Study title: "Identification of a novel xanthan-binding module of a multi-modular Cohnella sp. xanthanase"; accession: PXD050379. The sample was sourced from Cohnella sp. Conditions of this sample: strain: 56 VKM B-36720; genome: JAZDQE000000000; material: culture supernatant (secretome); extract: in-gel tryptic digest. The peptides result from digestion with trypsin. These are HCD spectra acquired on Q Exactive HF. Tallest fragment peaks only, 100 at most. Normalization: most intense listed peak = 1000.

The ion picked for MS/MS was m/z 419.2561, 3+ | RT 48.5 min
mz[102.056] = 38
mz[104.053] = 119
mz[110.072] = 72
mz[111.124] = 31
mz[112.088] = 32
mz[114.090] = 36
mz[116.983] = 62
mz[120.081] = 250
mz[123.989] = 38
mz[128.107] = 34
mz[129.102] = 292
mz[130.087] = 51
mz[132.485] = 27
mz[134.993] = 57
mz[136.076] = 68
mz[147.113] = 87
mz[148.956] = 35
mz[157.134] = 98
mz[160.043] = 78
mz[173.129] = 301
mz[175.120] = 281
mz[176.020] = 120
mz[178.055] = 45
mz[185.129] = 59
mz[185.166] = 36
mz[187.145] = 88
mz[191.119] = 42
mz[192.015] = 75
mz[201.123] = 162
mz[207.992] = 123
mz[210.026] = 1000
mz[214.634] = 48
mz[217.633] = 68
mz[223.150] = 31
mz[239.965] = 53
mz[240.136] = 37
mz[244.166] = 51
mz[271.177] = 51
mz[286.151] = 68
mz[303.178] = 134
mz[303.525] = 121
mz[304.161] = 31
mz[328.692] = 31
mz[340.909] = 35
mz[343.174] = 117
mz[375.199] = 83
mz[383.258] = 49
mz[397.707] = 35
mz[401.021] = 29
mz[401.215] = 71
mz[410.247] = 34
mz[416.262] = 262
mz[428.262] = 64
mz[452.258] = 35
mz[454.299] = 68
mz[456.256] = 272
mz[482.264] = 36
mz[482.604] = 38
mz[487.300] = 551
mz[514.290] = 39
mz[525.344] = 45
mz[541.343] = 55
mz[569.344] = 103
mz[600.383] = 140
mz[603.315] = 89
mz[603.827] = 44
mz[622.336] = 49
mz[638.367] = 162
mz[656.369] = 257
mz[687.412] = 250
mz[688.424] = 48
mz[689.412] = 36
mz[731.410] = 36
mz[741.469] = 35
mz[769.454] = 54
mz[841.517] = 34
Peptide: ARDIISLAIQR [0.99]
Chemical formula: C54H98N18O16 | Monoisotopic mass: 1254.7408 Da | Precursor mass error: +4.5 ppm | Share of listed intensity explained: 36% | Cleavages seen: 8 of 10 | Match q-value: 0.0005 | Source protein: Ribonuclease Y (rny, A0ABT6TII5) | Protein positions: 183-193 | Observed mass: 1254.746 Da | Order taken from the database: A1-D3
Explained peaks:
- 175.120: y1
- 303.178: y2
- 416.262: y3
- 487.300: y4
- 600.383: y5
- 687.412: y6
- 343.174: b3
- 456.256: b4
- 569.344: b5
- 656.369: b6
- 328.692: b6++
- 769.454: b7
- 286.151: y2-NH3
- 638.367: b6-H2O
- 428.262: a4
- 541.343: a5
- 112.088: imm R-NH3